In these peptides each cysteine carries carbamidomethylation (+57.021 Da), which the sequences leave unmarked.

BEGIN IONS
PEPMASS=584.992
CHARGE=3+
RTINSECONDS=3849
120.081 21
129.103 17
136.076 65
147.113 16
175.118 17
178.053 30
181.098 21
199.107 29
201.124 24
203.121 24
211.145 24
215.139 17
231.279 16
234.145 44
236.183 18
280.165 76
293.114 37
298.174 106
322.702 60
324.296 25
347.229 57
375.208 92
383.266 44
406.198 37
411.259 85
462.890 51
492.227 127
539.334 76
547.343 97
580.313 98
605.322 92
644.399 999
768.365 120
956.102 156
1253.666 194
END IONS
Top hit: MVNFLYEIVPTVLSK, probability 0.99
Molecular formula: C83H133N17O22S
Backbone bonds with an ion: 6 of 14
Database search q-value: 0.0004
Protein: Citrate synthase (PPAR00522_LOCUS15355, A0A6U0X887)
Residues: 377-391
Measured neutral mass: 1751.954 Da
Stretches of unproven order: M1-F4, L5-V9, T11-V12
Interpreted peaks: 120.081 -> F immonium | 129.103 -> y1-H2O+ | 136.076 -> Y immonium | 147.113 -> y1+ | 181.098 -> internal PT-H2O | 199.107 -> internal PT | 201.124 -> internal TV | 203.121 -> a2+ | 215.139 -> y4-NH3++ | 234.145 -> y2+ | 280.165 -> internal VPT-H2O | 293.114 -> internal YE | 298.174 -> internal VPT | 322.702 -> y6++ | 347.229 -> y3+ | 406.198 -> internal LYE | 411.259 -> internal IVPT | 492.227 -> b4+ | 547.343 -> y5+ | 644.399 -> y6+

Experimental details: Sample source (organism): Polytomella sp. SAG 198.80. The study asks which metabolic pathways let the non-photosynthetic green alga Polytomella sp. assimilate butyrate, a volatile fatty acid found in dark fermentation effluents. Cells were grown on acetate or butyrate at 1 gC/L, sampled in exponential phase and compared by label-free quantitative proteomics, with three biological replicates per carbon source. Experimental condition: strain: SAG 198.80; material: cells; medium: HAP medium with acetate (1 gC/L); time: exponential growth phase. Peptides were generated by digestion with trypsin. For these measurements the instrument was Q Exactive HF.